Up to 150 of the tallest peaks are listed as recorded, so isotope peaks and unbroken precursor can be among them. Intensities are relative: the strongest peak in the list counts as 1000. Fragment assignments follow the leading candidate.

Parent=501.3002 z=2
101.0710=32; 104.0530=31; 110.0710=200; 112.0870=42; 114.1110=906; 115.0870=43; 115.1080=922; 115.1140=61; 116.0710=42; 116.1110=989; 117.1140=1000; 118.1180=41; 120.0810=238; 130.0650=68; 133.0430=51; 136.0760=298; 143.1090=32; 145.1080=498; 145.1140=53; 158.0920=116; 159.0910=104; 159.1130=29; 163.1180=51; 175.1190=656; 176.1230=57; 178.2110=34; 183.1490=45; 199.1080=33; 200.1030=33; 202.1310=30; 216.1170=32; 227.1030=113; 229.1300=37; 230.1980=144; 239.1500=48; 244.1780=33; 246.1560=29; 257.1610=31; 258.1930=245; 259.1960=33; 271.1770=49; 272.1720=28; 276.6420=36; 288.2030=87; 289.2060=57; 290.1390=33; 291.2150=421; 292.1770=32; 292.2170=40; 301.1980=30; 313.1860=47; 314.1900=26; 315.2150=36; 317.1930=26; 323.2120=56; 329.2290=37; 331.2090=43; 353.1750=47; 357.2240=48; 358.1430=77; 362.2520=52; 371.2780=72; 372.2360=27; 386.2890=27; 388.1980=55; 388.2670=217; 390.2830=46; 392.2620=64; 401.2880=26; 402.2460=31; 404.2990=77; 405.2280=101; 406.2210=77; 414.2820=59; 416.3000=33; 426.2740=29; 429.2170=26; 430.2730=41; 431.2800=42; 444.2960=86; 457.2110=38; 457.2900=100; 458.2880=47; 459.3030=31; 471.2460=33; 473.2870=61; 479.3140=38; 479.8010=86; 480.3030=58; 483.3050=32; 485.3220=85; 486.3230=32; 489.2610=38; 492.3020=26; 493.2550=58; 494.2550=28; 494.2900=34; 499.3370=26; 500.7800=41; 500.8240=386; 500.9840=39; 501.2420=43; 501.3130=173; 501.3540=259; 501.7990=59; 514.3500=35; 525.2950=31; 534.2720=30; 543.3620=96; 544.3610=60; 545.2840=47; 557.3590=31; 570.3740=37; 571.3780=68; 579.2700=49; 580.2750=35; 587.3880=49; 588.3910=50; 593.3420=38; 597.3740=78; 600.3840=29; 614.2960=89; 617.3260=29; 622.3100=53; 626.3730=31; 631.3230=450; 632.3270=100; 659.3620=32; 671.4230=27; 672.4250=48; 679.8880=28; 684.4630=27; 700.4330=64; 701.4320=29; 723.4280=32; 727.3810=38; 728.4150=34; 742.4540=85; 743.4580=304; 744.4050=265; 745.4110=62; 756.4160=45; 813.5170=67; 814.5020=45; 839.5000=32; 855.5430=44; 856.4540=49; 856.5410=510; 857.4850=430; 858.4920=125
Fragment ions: 175.12 (y1), 405.23 (y3), 534.27 (y4), 631.32 (y5), 744.41 (y6), 258.19 (b1), 371.28 (b2), 597.37 (b4), 728.42 (b5), 158.09 (y1-NH3), 257.16 (y2-NH3), 388.20 (y3-NH3), 614.30 (y5-NH3), 727.38 (y6-NH3), 230.20 (a1), 358.14 (internal-PEM), 457.21 (internal-PEMV), 104.05 (Imm-M), 112.09 (Imm-R-NH3), 145.11 (intact tag), 114.11 (tag reporter), 115.11 (tag reporter), 115.11 (tag reporter), 116.11 (tag reporter), 117.11 (tag reporter), 118.12 (tag reporter M+1), 176.12 (y1 M+1), 259.20 (b1 M+1), 632.33 (y5 M+1), 745.41 (y6 M+1)
Candidate sequences: {"(itraq4)-LLPEMVR": "85%", "anything else": "15%"}
PTMs: an iTRAQ 4-plex tag on the N-terminus | Theoretical neutral mass: 1000.5861 Da | Mass error: -0.3 ppm | Intensity explained: 46% | Bonds covered: 6 of 6 | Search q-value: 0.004 | From protein: GDP-fucose protein O-fucosyltransferase 2 (Pofut2, Q8VHI3) | Protein's organism: Mus musculus

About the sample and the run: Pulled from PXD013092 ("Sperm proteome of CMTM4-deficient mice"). The sample material stems from Mus musculus. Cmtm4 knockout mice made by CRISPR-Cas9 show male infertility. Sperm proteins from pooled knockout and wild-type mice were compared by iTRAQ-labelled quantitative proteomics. Sample details: material: sperm; itraq mix: Cmtm4 knockout and wild type. Protease used: trypsin. Which instrument? Q Exactive.